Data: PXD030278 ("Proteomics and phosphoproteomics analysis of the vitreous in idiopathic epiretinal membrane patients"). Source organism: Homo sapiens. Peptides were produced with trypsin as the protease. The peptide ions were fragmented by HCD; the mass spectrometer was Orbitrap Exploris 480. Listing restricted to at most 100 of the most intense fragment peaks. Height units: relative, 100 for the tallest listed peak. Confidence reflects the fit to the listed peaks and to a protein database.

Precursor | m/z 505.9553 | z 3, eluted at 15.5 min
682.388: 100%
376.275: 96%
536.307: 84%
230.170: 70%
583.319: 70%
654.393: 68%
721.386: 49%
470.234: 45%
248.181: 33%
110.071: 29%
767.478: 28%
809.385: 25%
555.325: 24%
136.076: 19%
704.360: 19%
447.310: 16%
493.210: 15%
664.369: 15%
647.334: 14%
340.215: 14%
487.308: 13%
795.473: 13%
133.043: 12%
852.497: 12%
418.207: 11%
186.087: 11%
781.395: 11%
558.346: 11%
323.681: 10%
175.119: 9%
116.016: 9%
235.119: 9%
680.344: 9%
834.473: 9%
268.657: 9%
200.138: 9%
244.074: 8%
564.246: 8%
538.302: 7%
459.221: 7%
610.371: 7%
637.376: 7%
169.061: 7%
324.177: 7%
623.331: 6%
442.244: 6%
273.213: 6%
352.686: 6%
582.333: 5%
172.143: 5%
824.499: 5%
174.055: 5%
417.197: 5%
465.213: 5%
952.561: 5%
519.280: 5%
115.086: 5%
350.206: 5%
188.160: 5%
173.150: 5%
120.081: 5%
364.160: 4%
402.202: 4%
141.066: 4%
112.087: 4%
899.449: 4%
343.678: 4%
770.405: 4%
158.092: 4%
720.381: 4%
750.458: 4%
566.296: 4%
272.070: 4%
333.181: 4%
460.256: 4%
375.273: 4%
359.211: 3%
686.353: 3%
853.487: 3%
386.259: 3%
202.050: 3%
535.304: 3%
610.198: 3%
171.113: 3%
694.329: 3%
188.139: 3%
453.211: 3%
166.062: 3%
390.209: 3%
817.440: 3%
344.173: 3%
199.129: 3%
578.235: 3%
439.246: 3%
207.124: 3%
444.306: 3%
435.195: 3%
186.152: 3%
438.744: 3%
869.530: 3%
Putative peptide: RPSEIVIGQC[+57.0215]K[+229.1629] (confident, 99%)
Modifications: carbamidomethylation on C10 and a TMT 6/10/11-plex tag on K11; Monoisotopic mass: 1514.8442 Da; Precursor mass error: -0.1 ppm; Share of listed intensity explained: 62%; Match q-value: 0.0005; From protein: Histidine-rich glycoprotein (HRG, P04196); Location: 96-106; Taxon: Homo sapiens; Measured neutral mass: 1514.844 Da
Fragment annotation: y1 376.275, y2 536.307, y2++ 268.657, y3 664.369, y4 721.386, y5 834.473, b4 470.234, b5 583.319, b6 682.388, b7 795.473, b8 852.497, y2-NH3 519.280, y3-NH3 647.334, y4-NH3 704.360, y4-NH3++ 352.686, y5-NH3 817.440, b4-NH3 453.211, b5-NH3 566.296, b6-NH3++ 333.181, a4 442.244, a5 555.325, a6 654.393, a7 767.478, a8 824.499, internal-GQ-CO 158.092, internal-IG 171.113, internal-GQ 186.087, immonium R-NH3 112.087, immonium C(cam) 133.043, cleaved tag 230.170